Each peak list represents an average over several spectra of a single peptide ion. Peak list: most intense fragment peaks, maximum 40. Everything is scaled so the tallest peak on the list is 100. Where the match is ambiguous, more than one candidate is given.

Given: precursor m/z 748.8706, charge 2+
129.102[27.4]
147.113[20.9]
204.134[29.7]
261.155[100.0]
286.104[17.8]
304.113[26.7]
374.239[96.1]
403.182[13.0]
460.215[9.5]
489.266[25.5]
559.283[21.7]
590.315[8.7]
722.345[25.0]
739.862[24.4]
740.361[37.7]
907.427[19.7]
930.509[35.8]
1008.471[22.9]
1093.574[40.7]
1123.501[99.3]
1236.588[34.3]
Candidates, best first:
#1 RSSEVYGQTN[+0.9840]IGGK - 99%
Elemental formula: C62H101N19O24; Intensity explained: 90%; From protein: Glycerol kinase (glpK, P0A6F3); Location: 220-233; Order taken from the database: R1-E4, G7-Q8
Peak labels: y1 at 147.113, y2 at 204.134, y3 at 261.155, y4 at 374.239, y5 at 489.266, y6 at 590.315, b4 at 460.215, b5 at 559.283, b6 at 722.345, b8 at 907.427, b9 at 1008.471, b10 at 1123.501, b11 at 1236.588, y1-H2O at 129.102, prec-H2O^2 at 739.862, prec-NH3^2 at 740.361, internal-SSE-H2O at 286.104, internal-SSE at 304.113, internal-SSEV at 403.182

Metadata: The origin of the sample is Escherichia coli. Fragmentation method: HCD.